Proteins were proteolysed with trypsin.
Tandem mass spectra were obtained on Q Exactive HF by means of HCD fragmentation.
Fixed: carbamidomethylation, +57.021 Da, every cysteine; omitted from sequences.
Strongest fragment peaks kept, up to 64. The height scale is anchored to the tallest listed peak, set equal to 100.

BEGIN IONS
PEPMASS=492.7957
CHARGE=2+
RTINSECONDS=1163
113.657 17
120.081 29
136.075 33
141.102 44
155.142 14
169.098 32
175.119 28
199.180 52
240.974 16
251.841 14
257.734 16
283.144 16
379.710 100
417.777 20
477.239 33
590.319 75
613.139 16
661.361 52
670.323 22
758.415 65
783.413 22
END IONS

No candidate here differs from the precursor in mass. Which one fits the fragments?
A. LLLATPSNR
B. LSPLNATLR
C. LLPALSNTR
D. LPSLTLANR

The answer is C, LLPALSNTR. The number of matched b and y ions is 3 for A, 1 for B, 6 for C and 1 for D.

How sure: near certain
Peaks accounted for:
| m/z | ion |
|---|---|
| 379.710 | y7 2+ |
| 590.319 | y5 |
| 758.415 | y7 |
| 661.361 | y6 |
| 199.180 | a2 |
| 141.102 | int. PA-CO |
| 477.239 | y4 |
| 169.098 | int. PA |
| 175.119 | y1 |